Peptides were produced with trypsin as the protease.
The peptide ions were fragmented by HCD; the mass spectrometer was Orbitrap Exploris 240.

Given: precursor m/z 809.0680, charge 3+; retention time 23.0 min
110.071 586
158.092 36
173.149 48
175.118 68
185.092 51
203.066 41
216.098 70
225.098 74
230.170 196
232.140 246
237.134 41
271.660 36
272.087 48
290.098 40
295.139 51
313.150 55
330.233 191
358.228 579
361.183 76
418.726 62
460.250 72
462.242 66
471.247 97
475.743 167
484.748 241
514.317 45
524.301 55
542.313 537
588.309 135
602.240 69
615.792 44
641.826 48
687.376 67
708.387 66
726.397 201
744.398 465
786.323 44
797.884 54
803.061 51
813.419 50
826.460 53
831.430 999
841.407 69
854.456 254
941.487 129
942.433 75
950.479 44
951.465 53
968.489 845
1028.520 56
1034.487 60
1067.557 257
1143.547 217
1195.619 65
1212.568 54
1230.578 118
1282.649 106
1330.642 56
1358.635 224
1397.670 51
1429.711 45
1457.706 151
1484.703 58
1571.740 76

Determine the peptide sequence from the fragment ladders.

Neutral precursor mass: 2424.182 Da, from m/z 809.0680 at charge 3+.

Beginning at water plus a proton (19.018), read the y ions from the C-terminus:
y1 175.118: +156.100 = R
y2 232.140: +57.022 = G
y3 361.183: +129.043 = E
y4 460.250: +99.067 = V
y5 588.309: +128.059 = Q
y6 687.376: +99.067 = V
y7 744.398: +57.022 = G
y8 831.430: +87.032 = S
y9 968.489: +137.059 = H
y10 1067.557: +99.068 = V
y11 1195.619: +128.062 = Q
y12 1282.649: +87.030 = S
y13 1397.670: +115.021 = D
y14 1484.703: +87.033 = S
y15 1571.740: +87.037 = S
From the final y ion to the full peptide (MH+): 853.45 = a stretch of undetermined residues

b series, read from the N-terminus, beginning at a proton (1.007):
b1 358.228: +357.221 = Q with the terminal +229.16
b3 542.313: +184.085 = a gap that could be P + S
b5 726.397: +184.084 = a gap that could be P + S
b6 854.456: +128.059 = Q
b7 941.487: +87.031 = S
b8 1028.520: +87.033 = S
b9 1143.547: +115.027 = D
b10 1230.578: +87.031 = S
b11 1358.635: +128.057 = Q
b12 1457.706: +99.071 = V

Putting the steps together: (tmt)-Q[184.085][184.084]QSSDSQVHSGVQVEGR. This is not a full sequence.

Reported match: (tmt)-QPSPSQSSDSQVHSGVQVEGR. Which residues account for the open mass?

- PS: calculated 184.085, observed 184.085
- PS: calculated 184.085, observed 184.084
The peptide's calculated mass is 2424.183 Da.

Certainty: 99%
Assigned peaks: 831.430 [y8], 968.489 [y9], 110.071 [immonium H], 358.228 [b1], 542.313 [b3], 744.398 [y7], 1067.557 [y10], 854.456 [b6], 232.140 [y2], 484.748 [y9++], 1358.635 [b11], 1143.547 [b9], 726.397 [b5], 230.170 [cleaved tag], 330.233 [a1], 475.743 [y9-H2O++], 1457.706 [b12], 588.309 [y5], 941.487 [b7], 1230.578 [b10], 1282.649 [y12], 1571.740 [y15], 361.183 [y3], 225.098 [internal-HS], 460.250 [y4], 216.098 [internal-SQ], 841.407 [b14++], 602.240 [internal-PSQSSD], 175.118 [y1], 687.376 [y6], 708.387 [b5-H2O], 1195.619 [y11], 1034.487 [y20++], 1484.703 [y14], 1028.520 [b8], 1330.642 [a11], 524.301 [b3-H2O], 313.150 [internal-PSQ], 1212.568 [b10-H2O], 797.884 [b13++], 951.465 [y9-NH3], 826.460 [a6], 295.139 [internal-PSQ-H2O], 803.061 [precursor-H2O+++], 1397.670 [y13], 185.092 [internal-PS], 813.419 [y8-H2O], 641.826 [y12++], 272.087 [internal-SSD-H2O], 1429.711 [a12], 514.317 [a3], 950.479 [y9-H2O], 203.066 [internal-SD], 237.134 [internal-VH], 290.098 [internal-SSD], 158.092 [y1-NH3]